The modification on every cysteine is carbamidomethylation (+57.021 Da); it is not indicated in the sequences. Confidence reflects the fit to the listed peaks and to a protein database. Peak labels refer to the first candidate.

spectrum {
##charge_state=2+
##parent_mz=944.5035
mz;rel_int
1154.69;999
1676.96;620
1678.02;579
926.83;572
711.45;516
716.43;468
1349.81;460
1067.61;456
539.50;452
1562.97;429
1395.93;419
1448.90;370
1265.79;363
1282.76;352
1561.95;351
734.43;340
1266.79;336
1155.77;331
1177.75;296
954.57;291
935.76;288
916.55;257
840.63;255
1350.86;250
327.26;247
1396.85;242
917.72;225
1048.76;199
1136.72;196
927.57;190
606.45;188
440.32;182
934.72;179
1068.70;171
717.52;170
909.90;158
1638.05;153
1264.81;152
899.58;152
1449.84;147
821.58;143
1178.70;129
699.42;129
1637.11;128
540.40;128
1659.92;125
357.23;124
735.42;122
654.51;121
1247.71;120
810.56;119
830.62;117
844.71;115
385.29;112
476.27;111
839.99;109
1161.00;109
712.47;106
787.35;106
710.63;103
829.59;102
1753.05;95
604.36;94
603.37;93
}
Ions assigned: 1154.69 y11+; 1676.96 b15+; 1678.02 b15+ M+1; 711.45 y7+; 716.43 b6-H2O+; 1349.81 b12+; 1067.61 y10+; 539.50 y5+; 1395.93 y13+; 1448.90 b13+; 1282.76 y12+; 1561.95 b14+; 734.43 b6+; 1155.77 y11+ M+1; 1177.75 b10+; 954.57 y9+; 935.76 parent-H2O++; 916.55 b8-H2O+; 840.63 y8+; 1350.86 b12+ M+1; 327.26 y3+; 1396.85 y13+ M+1; 1048.76 b9+; 1136.72 y11-H2O+; 606.45 b5+; 440.32 y4+; 934.72 b8+; 1068.70 y10+ M+1; 1638.05 y15+ M+1; 1264.81 y12-H2O+; 1449.84 b13+ M+1; 821.58 b7+; 1178.70 b10+ M+1; 1637.11 y15+; 540.40 y5+ M+1; 1659.92 b15-NH3+; 735.42 b6+ M+1; 654.51 y6+; 476.27 b4-NH3+; 712.47 y7+ M+1
Rank 1: K(+8.01)DQLLQSLNEGDVIDGK(+8.01)
Certainty: firm, 99%
Other contenders: none in contention
Calculated monoisotopic mass: 1886.9920 Da
Precursor error: +0.2 ppm
Backbone bonds with an ion: 13 of 16
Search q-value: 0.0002
From protein: Small ribosomal subunit protein bS1 (rpsA, A0A0H3K8N9)
Position in protein: 184-200
Species: Staphylococcus aureus
Observed mass: 1886.992 Da
Order taken from the database: K1-D2, Q3-L4, G16-K17

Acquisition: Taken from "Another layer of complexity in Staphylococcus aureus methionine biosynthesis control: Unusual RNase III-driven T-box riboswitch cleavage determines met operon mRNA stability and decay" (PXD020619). Sample from Staphylococcus aureus subsp. aureus str. Newman. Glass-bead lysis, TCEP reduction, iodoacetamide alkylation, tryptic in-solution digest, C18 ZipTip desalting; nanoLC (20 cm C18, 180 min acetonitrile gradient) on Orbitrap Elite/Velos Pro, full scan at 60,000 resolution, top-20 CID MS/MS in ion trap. Sample conditions: strain: Newman; material: cells; medium: chemically defined medium without methionine; treatment: methionine addition after methionine deprivation; dose: 10 mM methionine. Proteins were digested with trypsin. Fragment masses are of low resolution, good to about 0.5 m/z.